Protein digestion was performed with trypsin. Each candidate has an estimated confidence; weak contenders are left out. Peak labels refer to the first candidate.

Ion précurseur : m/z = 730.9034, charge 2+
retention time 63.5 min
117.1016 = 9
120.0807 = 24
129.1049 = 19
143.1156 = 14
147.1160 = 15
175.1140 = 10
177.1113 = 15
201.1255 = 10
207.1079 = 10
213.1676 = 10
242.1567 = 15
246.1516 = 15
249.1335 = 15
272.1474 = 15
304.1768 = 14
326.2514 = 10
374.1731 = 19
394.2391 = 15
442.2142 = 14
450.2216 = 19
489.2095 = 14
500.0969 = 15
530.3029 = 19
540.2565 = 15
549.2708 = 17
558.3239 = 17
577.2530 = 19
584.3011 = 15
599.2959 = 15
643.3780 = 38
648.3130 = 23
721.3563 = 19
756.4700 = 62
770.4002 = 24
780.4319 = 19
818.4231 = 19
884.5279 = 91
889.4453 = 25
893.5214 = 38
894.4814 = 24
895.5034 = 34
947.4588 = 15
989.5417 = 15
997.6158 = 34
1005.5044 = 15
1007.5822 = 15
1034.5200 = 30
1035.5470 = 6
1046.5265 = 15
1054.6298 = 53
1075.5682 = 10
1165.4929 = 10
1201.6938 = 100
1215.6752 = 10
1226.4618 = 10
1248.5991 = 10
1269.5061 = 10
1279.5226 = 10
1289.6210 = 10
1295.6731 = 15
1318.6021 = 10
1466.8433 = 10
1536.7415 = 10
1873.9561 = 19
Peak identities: 175.1140 y1 +R; 246.1516 y2 +A; 530.3029 y5 +NAV; 643.3780 y6 +L; 756.4700 y7 +L; 884.5279 y8 +Q; 997.6158 y9 +I; 1054.6298 y10 +G; 1201.6938 y11 +F; 818.4231 b7; 1215.6752 b11; 120.0807 imm(F)
Likeliest peptide: VC(cam)FGIQLLNAVAR
Match probability: 99%
Not ruled out: none close
Mods: carbamidomethylation on C2
Chemical formula: C65H109N19O17S
Monoisotopic mass: 1459.7970 Da
Error: -3.2 ppm
Precursor neutral mass: 1459.792 Da
Residues the ladder does not order: V1-C2, N9-V11